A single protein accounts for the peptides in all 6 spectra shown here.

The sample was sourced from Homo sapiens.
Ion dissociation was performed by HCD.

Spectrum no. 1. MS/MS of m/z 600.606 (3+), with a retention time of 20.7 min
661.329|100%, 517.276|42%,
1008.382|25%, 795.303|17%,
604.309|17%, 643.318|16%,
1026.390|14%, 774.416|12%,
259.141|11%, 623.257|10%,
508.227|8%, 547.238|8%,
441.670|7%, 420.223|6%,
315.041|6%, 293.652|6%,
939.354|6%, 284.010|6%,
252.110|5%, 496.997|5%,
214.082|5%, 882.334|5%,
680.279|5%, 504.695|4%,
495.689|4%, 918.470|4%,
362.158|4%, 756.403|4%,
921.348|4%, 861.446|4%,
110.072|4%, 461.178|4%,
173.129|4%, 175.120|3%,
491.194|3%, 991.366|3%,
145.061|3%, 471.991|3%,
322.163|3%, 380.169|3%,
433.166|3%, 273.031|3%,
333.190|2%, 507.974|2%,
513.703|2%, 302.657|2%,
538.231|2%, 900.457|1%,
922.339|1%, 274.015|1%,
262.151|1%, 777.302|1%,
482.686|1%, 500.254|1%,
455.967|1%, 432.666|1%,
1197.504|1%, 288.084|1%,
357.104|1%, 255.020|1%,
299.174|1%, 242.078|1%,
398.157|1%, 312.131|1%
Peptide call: HNQQDGDSGSLGSPSASR, probability 99%
Identified fragments: 661.329 [y7], 517.276 [y5], 1008.382 [b10-H2O], 795.303 [b7], 604.309 [y6], 643.318 [y7-H2O], 1026.390 [b10], 774.416 [y8], 259.141 [y5++], 623.257 [b5], 508.227 [b4], 441.670 [b8++], 420.223 [y4], 293.652 [y6-H2O++], 939.354 [b9], 252.110 [b2], 882.334 [b8], 680.279 [b6], 504.695 [b10-H2O++], 918.470 [y10], 362.158 [b3-H2O], 756.403 [y8-H2O], 921.348 [b9-H2O], 861.446 [y9], 110.072 [imm H], 461.178 [b9-H2O++], 175.120 [y1], 491.194 [b4-NH3], 145.061 [SG internal], 322.163 [y7-H2O++], 380.169 [b3], 433.166 [b8-NH3++], 333.190 [y3], 513.703 [b10++], 302.657 [y6++], 900.457 [y10-H2O], 922.339 [b9-NH3], 262.151 [y2], 777.302 [b7-H2O], 500.254 [y5-NH3], 432.666 [b8-H2O++], 288.084 [DGD internal], 398.157 [b7++], 312.131 [b5++]

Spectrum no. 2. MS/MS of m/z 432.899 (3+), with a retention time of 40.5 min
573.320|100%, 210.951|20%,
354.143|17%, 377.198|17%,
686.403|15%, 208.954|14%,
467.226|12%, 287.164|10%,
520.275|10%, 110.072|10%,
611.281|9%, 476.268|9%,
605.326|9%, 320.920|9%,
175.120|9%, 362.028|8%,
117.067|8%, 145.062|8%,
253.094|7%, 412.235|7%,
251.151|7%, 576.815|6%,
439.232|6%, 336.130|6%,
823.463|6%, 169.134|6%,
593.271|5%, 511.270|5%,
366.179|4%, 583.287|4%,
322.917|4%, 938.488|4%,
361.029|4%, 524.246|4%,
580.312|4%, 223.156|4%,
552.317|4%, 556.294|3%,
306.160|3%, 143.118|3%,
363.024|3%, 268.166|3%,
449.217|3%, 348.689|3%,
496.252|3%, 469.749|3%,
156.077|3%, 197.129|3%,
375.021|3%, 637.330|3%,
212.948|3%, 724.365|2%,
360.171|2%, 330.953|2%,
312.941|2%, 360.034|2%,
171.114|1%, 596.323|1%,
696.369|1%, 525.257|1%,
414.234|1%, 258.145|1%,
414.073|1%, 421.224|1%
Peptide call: SGLTDHLPVAMR, probability 99%
Identified fragments: 573.320 [y5], 354.143 [TDH internal], 377.198 [y3], 686.403 [y6], 467.226 [LTDH internal], 287.164 [y5++], 520.275 [y9++], 110.072 [imm H], 611.281 [b6], 476.268 [y4], 605.326 [y11++], 175.120 [y1], 117.067 [a2], 145.062 [b2], 253.094 [DH internal], 412.235 [y7++], 251.151 [HL internal], 576.815 [y10++], 336.130 [TDH-H2O internal], 823.463 [y7], 169.134 [PV-CO internal], 593.271 [b6-H2O], 511.270 [y9-H2O++], 366.179 [DHL internal], 583.287 [a6], 938.488 [y8], 223.156 [HL-CO internal], 556.294 [y5-NH3], 306.160 [y2], 143.118 [GL-CO internal], 268.166 [PVA internal], 469.749 [y8++], 197.129 [PV internal], 724.365 [b7], 360.171 [y3-NH3], 171.114 [GL internal], 596.323 [y11-H2O++], 696.369 [a7], 258.145 [b3]

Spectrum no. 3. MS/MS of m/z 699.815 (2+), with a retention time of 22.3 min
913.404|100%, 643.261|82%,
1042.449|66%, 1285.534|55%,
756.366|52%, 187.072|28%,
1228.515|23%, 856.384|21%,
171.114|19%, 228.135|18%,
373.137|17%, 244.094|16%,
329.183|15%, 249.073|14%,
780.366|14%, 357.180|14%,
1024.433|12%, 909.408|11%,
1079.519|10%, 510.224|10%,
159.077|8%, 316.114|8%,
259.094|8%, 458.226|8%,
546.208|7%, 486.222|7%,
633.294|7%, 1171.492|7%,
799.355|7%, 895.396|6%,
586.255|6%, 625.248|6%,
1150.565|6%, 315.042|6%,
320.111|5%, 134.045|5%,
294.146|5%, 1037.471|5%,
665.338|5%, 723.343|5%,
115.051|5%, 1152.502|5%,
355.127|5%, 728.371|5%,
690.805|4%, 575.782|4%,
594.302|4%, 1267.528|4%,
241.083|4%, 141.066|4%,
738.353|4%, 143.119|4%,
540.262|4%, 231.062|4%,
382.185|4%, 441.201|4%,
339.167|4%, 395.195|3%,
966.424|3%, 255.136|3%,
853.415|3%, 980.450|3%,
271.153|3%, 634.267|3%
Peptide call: IGGEEGGRPPEADD, probability 99%
Identified fragments: 913.404 [y9], 643.261 [y6], 1042.449 [y10], 1285.534 [y13], 756.366 [b8], 187.072 [GE internal], 1228.515 [y12], 856.384 [y8], 171.114 [b2], 228.135 [b3], 373.137 [GGEE internal], 244.094 [GGE internal], 329.183 [a4], 249.073 [y2], 357.180 [b4], 1024.433 [y10-H2O], 1079.519 [b11], 510.224 [PPEAD internal], 159.077 [GE-CO internal], 316.114 [GEE internal], 259.094 [EE internal], 458.226 [a5], 546.208 [y5], 486.222 [b5], 633.294 [b13++], 1171.492 [y11], 799.355 [y7], 895.396 [y9-H2O], 586.255 [y11++], 625.248 [y6-H2O], 1150.565 [b12], 320.111 [y3], 134.045 [y1], 115.051 [GG internal], 728.371 [a8], 690.805 [precursor-H2O++], 575.782 [b12++], 1267.528 [y13-H2O], 241.083 [EE-H2O internal], 738.353 [b8-H2O], 143.119 [a2], 540.262 [b11++], 231.062 [y2-H2O], 339.167 [b4-H2O], 395.195 [PPEA internal], 853.415 [b9], 271.153 [GGR internal], 634.267 [y13-H2O++]

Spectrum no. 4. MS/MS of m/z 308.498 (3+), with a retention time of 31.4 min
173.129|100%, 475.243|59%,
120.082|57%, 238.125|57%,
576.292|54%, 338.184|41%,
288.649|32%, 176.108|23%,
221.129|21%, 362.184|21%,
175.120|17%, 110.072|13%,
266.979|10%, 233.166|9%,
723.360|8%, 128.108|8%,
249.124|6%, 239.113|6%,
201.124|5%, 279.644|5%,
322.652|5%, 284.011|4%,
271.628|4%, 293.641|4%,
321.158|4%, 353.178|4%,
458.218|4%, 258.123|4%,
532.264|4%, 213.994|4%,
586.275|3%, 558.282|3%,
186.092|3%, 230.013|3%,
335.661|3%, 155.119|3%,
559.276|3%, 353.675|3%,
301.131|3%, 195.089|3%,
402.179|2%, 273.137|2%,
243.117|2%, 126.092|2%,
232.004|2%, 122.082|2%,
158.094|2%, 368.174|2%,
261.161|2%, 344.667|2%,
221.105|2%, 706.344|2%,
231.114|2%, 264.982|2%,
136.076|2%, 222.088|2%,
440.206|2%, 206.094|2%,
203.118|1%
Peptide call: SLFTHYR, probability 99%
Identified fragments: 173.129 [a2], 475.243 [y3], 120.082 [imm F], 238.125 [y3++], 576.292 [y4], 338.184 [y2], 288.649 [y4++], 221.129 [FT-CO internal], 362.184 [y5++], 175.120 [y1], 110.072 [imm H], 233.166 [LF-CO internal], 723.360 [y5], 249.124 [FT internal], 239.113 [TH internal], 201.124 [b2], 279.644 [y4-H2O++], 321.158 [y2-NH3], 353.178 [y5-H2O++], 458.218 [y3-NH3], 558.282 [y4-H2O], 301.131 [HY internal], 402.179 [THY internal], 273.137 [HY-CO internal], 158.094 [y1-NH3], 261.161 [LF internal], 221.105 [TH-H2O internal], 231.114 [FT-H2O internal], 136.076 [imm Y]

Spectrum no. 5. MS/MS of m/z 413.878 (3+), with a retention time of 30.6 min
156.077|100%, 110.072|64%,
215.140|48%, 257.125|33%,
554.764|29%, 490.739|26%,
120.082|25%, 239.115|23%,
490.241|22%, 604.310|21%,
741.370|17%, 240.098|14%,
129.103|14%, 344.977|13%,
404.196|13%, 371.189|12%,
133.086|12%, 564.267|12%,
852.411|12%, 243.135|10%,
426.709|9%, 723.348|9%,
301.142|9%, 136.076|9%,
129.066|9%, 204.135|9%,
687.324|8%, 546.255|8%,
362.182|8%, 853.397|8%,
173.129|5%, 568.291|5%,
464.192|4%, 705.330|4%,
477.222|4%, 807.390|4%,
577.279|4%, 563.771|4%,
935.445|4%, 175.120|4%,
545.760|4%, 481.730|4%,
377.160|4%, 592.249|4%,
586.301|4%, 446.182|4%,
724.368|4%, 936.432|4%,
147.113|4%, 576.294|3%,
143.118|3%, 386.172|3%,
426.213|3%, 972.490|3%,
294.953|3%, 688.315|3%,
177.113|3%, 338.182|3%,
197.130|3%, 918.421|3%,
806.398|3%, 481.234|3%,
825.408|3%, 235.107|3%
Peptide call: LEQQHSLFTH, probability 99%
Identified fragments: 156.077 [y1], 110.072 [imm H], 215.140 [a2], 257.125 [y2], 554.764 [y9-H2O++], 490.739 [y8-NH3++], 120.082 [imm F], 239.115 [y2-H2O], 490.241 [y8-H2O++], 604.310 [y5], 741.370 [y6], 404.196 [y3], 371.189 [b3], 852.411 [y7-NH3], 243.135 [b2], 426.709 [y7-NH3++], 723.348 [b6], 129.066 [y2++], 362.182 [y6-H2O++], 705.330 [b6-H2O], 563.771 [y9++], 586.301 [y5-H2O], 426.213 [y7-H2O++], 338.182 [HSL internal]

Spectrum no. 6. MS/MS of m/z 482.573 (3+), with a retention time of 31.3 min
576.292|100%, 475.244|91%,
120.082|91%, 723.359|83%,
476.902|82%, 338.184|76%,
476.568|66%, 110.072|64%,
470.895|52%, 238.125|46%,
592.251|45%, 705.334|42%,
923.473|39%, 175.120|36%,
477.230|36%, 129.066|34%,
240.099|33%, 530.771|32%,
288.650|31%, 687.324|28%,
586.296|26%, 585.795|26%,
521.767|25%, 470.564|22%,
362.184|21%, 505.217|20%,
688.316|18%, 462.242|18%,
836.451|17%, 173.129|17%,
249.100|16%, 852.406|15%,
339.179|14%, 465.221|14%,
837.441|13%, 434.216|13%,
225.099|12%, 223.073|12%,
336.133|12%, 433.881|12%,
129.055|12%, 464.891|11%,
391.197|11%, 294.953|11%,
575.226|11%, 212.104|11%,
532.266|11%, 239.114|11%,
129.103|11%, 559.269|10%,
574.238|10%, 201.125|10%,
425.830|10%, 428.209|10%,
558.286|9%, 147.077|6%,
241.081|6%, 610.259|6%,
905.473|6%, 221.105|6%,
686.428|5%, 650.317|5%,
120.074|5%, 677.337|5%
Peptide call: EQQHSLFTHYR, probability 99%
Identified fragments: 576.292 [y4], 475.244 [y3], 120.082 [imm F], 723.359 [y5], 476.902 [precursor-H2O+++ isotope], 338.184 [y2], 476.568 [precursor-H2O+++], 110.072 [imm H], 238.125 [y3++], 592.251 [b5-H2O], 705.334 [b6-H2O], 923.473 [y7], 175.120 [y1], 477.230 [b8-H2O++], 240.099 [b2-H2O], 530.771 [y8++], 288.650 [y4++], 586.296 [y9-H2O++ isotope], 585.795 [y9-H2O++], 521.767 [y8-H2O++], 362.184 [y5++], 505.217 [b4-H2O], 462.242 [y7++], 836.451 [y6], 173.129 [SL-CO internal], 852.406 [b7-H2O], 225.099 [HS internal], 239.114 [TH internal], 559.269 [y4-NH3], 201.125 [SL internal], 558.286 [y4-H2O], 241.081 [b2-NH3], 610.259 [b5], 905.473 [y7-H2O], 221.105 [TH-H2O internal], 650.317 [y10-NH3++]

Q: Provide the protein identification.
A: Sphingomyelin phosphodiesterase 3 (SMPD3, Q9NY59).

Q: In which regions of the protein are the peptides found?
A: IGGEEGGRPPEADD (247-260), HNQQDGDSGSLGSPSASR (282-299), LEQQHSLFTH (522-531), EQQHSLFTHYR (523-533), SLFTHYR (527-533), SGLTDHLPVAMR (634-645).

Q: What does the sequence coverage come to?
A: Covered: 56 of 655 residues = 9%.